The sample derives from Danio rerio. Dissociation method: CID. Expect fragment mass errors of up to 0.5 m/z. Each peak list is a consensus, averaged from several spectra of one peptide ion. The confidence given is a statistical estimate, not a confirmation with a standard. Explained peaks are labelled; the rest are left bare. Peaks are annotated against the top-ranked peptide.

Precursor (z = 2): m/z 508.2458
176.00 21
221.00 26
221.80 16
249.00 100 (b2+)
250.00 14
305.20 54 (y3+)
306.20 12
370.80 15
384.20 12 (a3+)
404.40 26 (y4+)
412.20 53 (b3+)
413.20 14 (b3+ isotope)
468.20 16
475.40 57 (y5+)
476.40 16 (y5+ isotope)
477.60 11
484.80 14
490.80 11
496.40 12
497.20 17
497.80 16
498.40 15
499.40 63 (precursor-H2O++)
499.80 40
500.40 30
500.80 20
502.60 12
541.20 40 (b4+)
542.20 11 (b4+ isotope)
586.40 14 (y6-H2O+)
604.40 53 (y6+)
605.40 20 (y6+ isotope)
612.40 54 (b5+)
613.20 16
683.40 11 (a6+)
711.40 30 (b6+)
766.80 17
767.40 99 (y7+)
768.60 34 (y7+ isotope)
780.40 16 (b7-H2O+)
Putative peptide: E(pyro)HYEAVSAK (confidence 99%)
Chemical formula: C45H66N12O15
Theoretical neutral mass: 1014.4771 Da
Matched intensity: 69%